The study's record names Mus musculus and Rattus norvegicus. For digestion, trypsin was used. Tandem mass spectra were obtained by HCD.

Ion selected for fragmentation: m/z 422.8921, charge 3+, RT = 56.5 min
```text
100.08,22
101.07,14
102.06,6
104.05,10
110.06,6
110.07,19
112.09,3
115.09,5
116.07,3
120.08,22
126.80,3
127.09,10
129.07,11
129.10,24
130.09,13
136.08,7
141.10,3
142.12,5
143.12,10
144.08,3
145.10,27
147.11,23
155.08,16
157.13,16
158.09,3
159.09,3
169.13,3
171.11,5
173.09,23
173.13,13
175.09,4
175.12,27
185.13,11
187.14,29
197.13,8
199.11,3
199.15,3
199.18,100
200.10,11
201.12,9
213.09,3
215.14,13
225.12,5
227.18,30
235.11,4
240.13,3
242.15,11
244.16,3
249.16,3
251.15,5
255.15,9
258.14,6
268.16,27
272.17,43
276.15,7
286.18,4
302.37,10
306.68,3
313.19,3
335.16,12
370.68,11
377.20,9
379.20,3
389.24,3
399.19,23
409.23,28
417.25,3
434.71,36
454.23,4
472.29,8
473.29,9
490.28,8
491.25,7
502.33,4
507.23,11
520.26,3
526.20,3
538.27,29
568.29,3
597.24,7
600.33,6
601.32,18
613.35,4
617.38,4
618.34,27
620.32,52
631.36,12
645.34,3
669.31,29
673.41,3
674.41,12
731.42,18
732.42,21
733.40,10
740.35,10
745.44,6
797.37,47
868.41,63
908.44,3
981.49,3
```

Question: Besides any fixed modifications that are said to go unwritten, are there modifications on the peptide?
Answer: No reportable modification.

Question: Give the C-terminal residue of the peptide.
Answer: R, that is, arginine.

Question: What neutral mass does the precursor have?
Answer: 1265.654 Da, found by subtracting 1.00728 from the m/z and multiplying the difference by 3.

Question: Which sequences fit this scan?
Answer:
- ATLIAGAMEHPR 99%

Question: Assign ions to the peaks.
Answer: y1 = 175.12, y2 = 272.17, y3 = 409.23, y4 = 538.27, y5 = 669.31, y5^2 = 335.16, y6 = 740.35, y6^2 = 370.68, y7 = 797.37, y7^2 = 399.19, y8 = 868.41, y8^2 = 434.71, y9 = 981.49, y9^2 = 491.25, b2 = 173.09, y1-NH3 = 158.09, y2-NH3 = 255.15, y4-H2O = 520.26, b2-H2O = 155.08, b3-H2O = 268.16, a2 = 145.10, internal AGA = 200.10, internal IAG = 242.15, internal IAGA = 313.19, imm E = 102.06, imm M = 104.05, imm H = 110.07, imm R-NH3 = 112.09

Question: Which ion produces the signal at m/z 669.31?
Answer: m/z 669.31: y5, the last 5 residues (MEHPR), charge 1+.

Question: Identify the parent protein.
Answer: Low-density lipoprotein receptor-related protein 1B (Lrp1b, Q9JI18, Mus musculus), residues 1370 to 1381; it is shared, with other genes numbering 2.